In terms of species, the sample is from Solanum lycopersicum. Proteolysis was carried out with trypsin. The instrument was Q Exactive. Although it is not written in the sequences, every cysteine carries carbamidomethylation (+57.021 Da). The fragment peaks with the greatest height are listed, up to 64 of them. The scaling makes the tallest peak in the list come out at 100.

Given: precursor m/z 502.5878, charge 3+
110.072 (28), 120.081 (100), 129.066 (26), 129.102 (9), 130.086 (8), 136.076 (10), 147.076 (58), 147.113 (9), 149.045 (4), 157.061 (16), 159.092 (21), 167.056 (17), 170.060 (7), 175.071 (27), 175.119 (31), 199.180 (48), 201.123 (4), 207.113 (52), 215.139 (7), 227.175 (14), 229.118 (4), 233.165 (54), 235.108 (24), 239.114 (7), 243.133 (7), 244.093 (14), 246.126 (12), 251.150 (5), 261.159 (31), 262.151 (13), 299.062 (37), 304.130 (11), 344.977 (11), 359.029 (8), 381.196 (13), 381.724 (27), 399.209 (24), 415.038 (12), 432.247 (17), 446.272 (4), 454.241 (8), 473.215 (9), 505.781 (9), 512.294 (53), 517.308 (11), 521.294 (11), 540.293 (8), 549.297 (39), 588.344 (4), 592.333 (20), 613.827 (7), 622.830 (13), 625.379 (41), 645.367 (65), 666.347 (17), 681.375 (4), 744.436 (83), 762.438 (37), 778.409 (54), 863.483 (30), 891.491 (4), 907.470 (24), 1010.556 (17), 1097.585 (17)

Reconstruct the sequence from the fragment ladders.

Converting the precursor at m/z 502.5878 (3+) to neutral mass gives 1504.742 Da.

The y series is read from the C-terminus and starts from water plus a proton (19.018):
y1 175.119: +156.101 = R
y2 262.151: +87.032 = S
y3 399.209: +137.058 = H
y4 512.294: +113.085 = L/I
y5 625.379: +113.085 = L/I
y6 762.438: +137.059 = H
y7 863.483: +101.045 = T
y8 1010.556: +147.073 = F
y9 1097.585: +87.029 = S
From the last y ion up to MH+: 408.16 = a stretch that the mass alone does not identify

From these steps alone: [408.16 Da]SFTHLLHSR. I and L are not distinguished.

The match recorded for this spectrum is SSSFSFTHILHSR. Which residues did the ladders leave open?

408.16 Da is SSSF, whose residues add up to 408.164.
Its calculated mass is 1504.742 Da, and the precursor gives 1504.742.

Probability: 99%
What each peak is: 175.119: y1; 262.151: y2; 399.209: y3; 512.294: y4; 625.379: y5; 762.438: y6; 381.724: y6^2; 863.483: y7; 432.247: y7^2; 1010.556: y8; 505.781: y8^2; 1097.585: y9; 549.297: y9^2; 622.830: y10^2; 666.347: y11^2; 175.071: b2; 381.196: y3-18; 540.293: y9-18^2; 613.827: y10-18^2; 157.061: b2-18; 244.093: b3-18; 147.076: a2; 199.180: int(IL-28); 207.113: int(SF-28); 227.175: int(IL); 235.108: int(SF); 239.114: int(TH); 251.150: int(HI); 473.215: int(SFTH); 110.072: Imm-H; 120.081: Imm-F